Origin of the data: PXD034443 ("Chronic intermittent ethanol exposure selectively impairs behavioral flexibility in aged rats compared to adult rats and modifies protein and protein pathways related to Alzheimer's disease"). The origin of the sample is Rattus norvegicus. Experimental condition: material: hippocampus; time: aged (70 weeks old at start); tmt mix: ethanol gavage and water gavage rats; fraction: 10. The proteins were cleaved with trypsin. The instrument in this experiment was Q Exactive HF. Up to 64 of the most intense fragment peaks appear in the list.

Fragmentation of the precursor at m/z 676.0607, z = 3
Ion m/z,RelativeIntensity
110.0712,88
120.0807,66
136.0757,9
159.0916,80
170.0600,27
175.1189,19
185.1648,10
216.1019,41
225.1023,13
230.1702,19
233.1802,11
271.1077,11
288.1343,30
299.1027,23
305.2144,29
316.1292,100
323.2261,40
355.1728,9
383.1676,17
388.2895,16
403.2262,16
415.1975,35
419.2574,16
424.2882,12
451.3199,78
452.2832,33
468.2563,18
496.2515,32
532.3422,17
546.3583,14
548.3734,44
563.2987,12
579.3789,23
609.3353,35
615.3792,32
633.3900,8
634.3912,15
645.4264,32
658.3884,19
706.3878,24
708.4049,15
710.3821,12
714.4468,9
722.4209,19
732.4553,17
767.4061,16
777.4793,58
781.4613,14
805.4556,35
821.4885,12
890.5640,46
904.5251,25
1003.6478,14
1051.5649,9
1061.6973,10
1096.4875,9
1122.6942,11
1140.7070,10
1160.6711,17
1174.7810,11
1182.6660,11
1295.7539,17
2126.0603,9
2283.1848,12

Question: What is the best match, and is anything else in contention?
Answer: WEVLIGSTHILTPQK[+304.2071] (0.99)

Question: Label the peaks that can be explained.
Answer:
316.1292 → b(2)
110.0712 → H immonium
159.0916 → W immonium
451.3199 → y(1)
777.4793 → y(4)
890.5640 → y(5)
415.1975 → b(3)
288.1343 → a(2)
305.2144 → tag ion
579.3789 → y(2)
383.1676 → int GSTH
767.4061 → b(7)-H2O
1003.6478 → y(6)
1122.6942 → y(7)-H2O
1140.7070 → y(7)